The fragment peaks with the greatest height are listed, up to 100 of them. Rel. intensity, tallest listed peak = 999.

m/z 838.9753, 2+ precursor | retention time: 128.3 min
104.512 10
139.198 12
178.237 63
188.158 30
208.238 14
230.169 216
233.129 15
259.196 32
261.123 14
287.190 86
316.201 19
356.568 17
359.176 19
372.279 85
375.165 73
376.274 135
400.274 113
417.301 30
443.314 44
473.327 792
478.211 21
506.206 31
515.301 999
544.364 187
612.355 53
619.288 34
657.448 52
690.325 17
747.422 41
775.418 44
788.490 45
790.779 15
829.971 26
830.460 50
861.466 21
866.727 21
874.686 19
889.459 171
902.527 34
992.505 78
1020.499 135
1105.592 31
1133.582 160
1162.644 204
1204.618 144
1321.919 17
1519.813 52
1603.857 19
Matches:
1) [+229.1629]-GLDPYNMLAPK[+229.1629]	0.99
Mods: a TMT 6/10/11-plex tag on the N-terminus and a TMT 6/10/11-plex tag on K11 | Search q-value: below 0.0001 | Protein match: Cytochrome c oxidase subunit 5B, mitochondrial (COX5B, A0ABI7XUB4) | Taxon: Felis catus | Neutral mass: 1675.936 Da
Matched peaks: [(515.301, "b3"), (473.327, "y2"), (230.169, "intact tag"), (1162.644, "y8"), (544.364, "y3"), (889.459, "b6"), (1133.582, "b8"), (1204.618, "b9"), (376.274, "y1"), (1020.499, "b7"), (400.274, "b2"), (287.190, "b1"), (372.279, "a2"), (992.505, "a7"), (375.165, "internal PYN"), (612.355, "b4"), (657.448, "y4"), (830.460, "prec-NH3++"), (788.490, "y5"), (775.418, "b5"), (747.422, "a5"), (619.288, "internal PYNML"), (902.527, "y6"), (259.196, "a1"), (506.206, "internal PYNM"), (1105.592, "a8"), (829.971, "prec-H2O++"), (861.466, "a6"), (359.176, "internal NML"), (690.325, "internal PYNMLA"), (233.129, "internal PY-CO"), (261.123, "internal PY")]

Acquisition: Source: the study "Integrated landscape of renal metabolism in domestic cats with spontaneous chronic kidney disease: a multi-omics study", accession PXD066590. The sample was obtained from Felis catus. Sample details: material: kidney cortex. Enzyme used for proteolysis: trypsin. Instrument: Orbitrap Fusion Lumos.